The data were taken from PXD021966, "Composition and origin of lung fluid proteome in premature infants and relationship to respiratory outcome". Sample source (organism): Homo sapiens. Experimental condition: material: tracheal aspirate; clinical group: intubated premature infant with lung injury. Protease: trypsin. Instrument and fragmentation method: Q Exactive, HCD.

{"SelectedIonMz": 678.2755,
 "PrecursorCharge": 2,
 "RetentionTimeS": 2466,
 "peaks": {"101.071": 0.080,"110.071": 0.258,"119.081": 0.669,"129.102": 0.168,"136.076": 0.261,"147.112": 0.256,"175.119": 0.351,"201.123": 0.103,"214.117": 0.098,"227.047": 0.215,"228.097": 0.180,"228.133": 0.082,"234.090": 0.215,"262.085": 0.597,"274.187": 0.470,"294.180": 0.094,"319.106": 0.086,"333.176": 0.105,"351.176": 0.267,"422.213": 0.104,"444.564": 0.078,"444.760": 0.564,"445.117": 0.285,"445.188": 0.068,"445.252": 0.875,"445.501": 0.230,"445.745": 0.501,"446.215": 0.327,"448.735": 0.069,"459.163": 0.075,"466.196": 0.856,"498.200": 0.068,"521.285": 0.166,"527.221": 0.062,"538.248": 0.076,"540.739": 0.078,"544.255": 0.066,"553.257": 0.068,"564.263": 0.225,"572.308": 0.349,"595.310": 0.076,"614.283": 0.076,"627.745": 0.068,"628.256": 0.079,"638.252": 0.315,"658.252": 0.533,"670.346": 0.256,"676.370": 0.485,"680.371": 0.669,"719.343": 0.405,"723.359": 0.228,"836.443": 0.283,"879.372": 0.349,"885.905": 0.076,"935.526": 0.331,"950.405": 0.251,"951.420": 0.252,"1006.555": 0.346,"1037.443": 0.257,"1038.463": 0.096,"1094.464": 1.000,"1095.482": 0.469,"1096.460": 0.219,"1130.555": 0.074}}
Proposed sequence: TC[+57.0215]GSAC[+57.0215]GSWDVR
Certainty: 99%
Modifications: carbamidomethylation on C2 and carbamidomethylation on C6 | Formula: C53H82N18O20S2 | Theoretical neutral mass: 1354.5394 Da | Mass error: -2.2 ppm | Share of listed intensity explained: 26% | Backbone bonds with an ion: 8 of 11 | Source protein: Resistin (RETN, Q9HD89) | Taxon: Homo sapiens | Cleavage: one end was not made by the enzyme
Peak assignments: y1 (175.119) | a2 (234.090) | b2 (262.085) | y2 (274.187) | b3 (319.106) | y6-H2O^2+ (351.176) | b5-H2O (459.163) | y11^2+ (627.745) | y6 (719.343) | y7 (879.372) | y8 (950.405) | y9 (1037.443) | y10 (1094.464)